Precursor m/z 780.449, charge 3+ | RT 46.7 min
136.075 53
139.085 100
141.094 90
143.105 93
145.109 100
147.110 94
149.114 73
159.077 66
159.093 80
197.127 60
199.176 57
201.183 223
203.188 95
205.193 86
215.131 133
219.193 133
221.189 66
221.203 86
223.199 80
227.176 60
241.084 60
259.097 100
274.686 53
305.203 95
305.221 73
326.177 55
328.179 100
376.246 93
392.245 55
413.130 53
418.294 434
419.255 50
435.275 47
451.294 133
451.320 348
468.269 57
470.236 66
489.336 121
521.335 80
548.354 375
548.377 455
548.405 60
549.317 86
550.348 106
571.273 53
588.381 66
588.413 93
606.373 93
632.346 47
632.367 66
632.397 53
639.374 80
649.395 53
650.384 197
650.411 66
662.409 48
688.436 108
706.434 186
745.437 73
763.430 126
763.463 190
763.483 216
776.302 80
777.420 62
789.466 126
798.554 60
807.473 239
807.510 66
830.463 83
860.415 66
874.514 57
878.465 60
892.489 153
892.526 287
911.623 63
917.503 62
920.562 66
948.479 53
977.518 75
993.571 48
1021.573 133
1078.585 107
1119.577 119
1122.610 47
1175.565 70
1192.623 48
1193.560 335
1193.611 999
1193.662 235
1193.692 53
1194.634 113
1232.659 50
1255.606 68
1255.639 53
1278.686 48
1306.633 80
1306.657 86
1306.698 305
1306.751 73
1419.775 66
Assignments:
274.686 y2++
418.294 b1+
451.320 y1+
521.335 a2+
548.377 y2+
632.367 b3-H2O+
632.397 y3-NH3+
650.384 b3+
688.436 y4-H2O+
706.434 y4+
763.463 b4+
789.466 y5-H2O+
807.473 y5+
874.514 b5-H2O+
892.526 b5+
920.562 y6+
1021.573 b6+
1078.585 b7+
1193.611 b8+
1306.698 b9+
1419.775 b10+
Proposed peptides:
* [+304.2054]-IMTLEEGDIILTGTPK[+304.2054] (0.99)
Modifications: an iTRAQ 8-plex tag on the N-terminus and an iTRAQ 8-plex tag on K16; Formula: C90[13C]14H179N23[15N]2O32S; Cleavages seen: 13 of 15; Observed mass: 2338.325 Da; Residues the ladder does not order: M2-T3, G13-T14

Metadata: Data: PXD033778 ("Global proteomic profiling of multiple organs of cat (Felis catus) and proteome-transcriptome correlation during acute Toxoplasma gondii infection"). This sample is of Felis catus origin. Experimental condition: time: 7 days post-infection. The digestion used trypsin. Instrument = TripleTOF 5600.